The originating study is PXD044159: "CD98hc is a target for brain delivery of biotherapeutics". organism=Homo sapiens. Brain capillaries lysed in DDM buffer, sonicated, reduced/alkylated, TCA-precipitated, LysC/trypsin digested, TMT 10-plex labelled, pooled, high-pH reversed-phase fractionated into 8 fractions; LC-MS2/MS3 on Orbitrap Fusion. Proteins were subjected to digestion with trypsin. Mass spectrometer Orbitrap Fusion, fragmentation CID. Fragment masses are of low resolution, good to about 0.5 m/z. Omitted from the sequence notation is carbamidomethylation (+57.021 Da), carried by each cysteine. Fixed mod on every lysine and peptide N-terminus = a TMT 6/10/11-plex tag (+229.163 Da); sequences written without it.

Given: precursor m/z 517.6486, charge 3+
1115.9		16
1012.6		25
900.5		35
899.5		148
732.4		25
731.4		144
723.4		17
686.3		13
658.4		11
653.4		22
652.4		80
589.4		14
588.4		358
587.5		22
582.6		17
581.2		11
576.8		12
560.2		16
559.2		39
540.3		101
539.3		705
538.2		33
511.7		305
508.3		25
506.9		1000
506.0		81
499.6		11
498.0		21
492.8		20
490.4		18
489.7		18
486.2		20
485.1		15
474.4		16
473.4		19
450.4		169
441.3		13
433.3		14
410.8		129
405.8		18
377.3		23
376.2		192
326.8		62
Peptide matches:
#1 LFPGSPAIYK: 99%
Modified residues: only the fixed ones
Molecular formula: C70[13C]8H121N13[15N]2O17
Precursor error: -2.2 ppm
Matched intensity: 88%
Ions assigned: [(506.9, "b8^2"), (539.3, "y2"), (588.4, "b9^2"), (511.7, "precursor-H2O^3"), (376.2, "y1"), (450.4, "b7^2"), (899.5, "b7"), (731.4, "b5"), (410.8, "y5^2"), (540.3, "y2 isotope"), (652.4, "y3"), (326.8, "y3^2"), (900.5, "b7 isotope"), (732.4, "b5 isotope"), (1012.6, "b8"), (377.3, "y1 isotope"), (653.4, "y3 isotope"), (587.5, "b3"), (498.0, "b8-H2O^2")]